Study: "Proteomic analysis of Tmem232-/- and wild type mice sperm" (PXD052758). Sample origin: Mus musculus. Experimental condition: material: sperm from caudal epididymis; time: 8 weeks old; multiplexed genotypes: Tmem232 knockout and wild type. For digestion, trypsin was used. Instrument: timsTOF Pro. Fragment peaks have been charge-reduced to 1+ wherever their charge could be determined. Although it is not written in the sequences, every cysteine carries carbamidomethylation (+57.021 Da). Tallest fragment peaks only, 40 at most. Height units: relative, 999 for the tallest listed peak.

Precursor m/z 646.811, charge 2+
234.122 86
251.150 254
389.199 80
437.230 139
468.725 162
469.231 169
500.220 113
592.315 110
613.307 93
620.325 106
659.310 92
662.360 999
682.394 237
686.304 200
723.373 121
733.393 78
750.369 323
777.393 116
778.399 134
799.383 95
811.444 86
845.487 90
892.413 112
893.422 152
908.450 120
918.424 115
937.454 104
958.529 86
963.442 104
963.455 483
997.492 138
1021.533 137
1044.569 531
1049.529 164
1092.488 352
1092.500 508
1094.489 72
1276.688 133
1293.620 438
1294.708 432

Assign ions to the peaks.
662.36	y5+
777.39	y6+ +D
389.20	y6++
892.41	y7+ +D
963.46	y8+ +A
1092.50	y9+ +E

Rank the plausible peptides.
SIEADDPFKDR (99%)

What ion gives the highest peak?
The ion observed at m/z 662.360 is y5+. It represents the last 5 residues (PFKDR), charge 1+.

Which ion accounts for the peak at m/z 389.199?
The peak at m/z 389.199 is y6++: the last 6 residues (DPFKDR), charge 2+.

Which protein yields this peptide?
SPARC related modular calcium binding 1 (Smoc1, A0A0R4J1E4), residues 310 to 320.

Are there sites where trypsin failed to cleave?
Yes: after K9 (1 in all).